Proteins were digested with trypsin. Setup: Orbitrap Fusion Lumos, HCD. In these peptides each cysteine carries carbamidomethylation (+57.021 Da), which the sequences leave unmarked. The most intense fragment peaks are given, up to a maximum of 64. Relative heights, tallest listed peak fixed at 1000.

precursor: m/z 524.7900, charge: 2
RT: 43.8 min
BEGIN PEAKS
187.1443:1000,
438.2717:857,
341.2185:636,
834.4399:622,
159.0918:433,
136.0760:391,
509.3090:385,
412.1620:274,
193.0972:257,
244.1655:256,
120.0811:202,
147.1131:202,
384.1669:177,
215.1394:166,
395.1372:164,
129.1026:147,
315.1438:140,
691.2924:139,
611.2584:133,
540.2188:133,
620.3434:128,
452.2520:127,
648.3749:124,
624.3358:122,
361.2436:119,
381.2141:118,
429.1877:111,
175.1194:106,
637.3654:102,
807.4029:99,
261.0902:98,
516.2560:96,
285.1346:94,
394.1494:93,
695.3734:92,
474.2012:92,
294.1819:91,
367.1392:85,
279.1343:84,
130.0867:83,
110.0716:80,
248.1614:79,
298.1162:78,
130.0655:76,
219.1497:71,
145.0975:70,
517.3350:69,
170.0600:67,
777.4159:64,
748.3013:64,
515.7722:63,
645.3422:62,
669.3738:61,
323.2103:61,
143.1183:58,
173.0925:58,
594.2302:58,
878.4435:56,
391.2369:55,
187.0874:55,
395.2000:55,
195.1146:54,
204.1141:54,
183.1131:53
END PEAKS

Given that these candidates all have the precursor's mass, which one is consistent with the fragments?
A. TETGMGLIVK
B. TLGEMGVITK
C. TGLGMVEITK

Chosen: B (TLGEMGVITK). Matched b and y ions: 1 for A, 8 for B and 4 for C.

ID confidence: 99%
Matched peaks: {"y1-18": 129.1026, "y1-17": 130.0867, "y1": 147.1131, "a2": 187.1443, "b2": 215.1394, "a3": 244.1655, "y2": 248.1614, "y3": 361.2436, "y5": 517.3350, "y6": 648.3749, "y7": 777.4159, "y8": 834.4399}
Probably co-isolated: GYFHNEEATAASFK/3 at m/z 524.58, with y2 294.1819, y3 381.2141, y4 452.2520, y6 624.3358, y7 695.3734, b6 748.3013